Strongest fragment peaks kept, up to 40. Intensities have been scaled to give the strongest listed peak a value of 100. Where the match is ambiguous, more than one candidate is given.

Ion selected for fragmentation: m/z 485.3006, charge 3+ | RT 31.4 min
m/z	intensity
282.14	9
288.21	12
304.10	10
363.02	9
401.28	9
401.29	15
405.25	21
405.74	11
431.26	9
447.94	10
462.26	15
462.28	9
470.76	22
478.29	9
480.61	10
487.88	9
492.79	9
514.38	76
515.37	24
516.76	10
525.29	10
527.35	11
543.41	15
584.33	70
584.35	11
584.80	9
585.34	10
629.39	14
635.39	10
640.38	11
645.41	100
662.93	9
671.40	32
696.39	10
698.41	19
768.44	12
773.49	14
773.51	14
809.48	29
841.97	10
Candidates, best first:
  LARWGPKMLLLR (confidence 0.99)
Mods: none | Calculated mass: 1452.8751 Da | Cleavages seen: 7 of 11 | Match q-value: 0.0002 | Source protein: Lysosomal alpha-mannosidase (Man2b1, O09159) | Location: 906-917 | Organism: Mus musculus | Residues the ladder does not order: L1-A2, R3-G5, L11-R12
Fragment assignments:
m/z 288.21: y2
m/z 401.29: y3
m/z 405.25: b7 2+
m/z 470.76: b8 2+
m/z 514.38: y4
m/z 584.33: b5
m/z 635.39: y10 2+
m/z 645.41: y5
m/z 773.51: y6
m/z 809.48: b7

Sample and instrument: Origin (species): Mus musculus. Recorded for this sample: material: liver; extract: endogenous peptide extract. Sample preparation did not include digestion with a protease. Tandem mass spectra were obtained on timsTOF HT.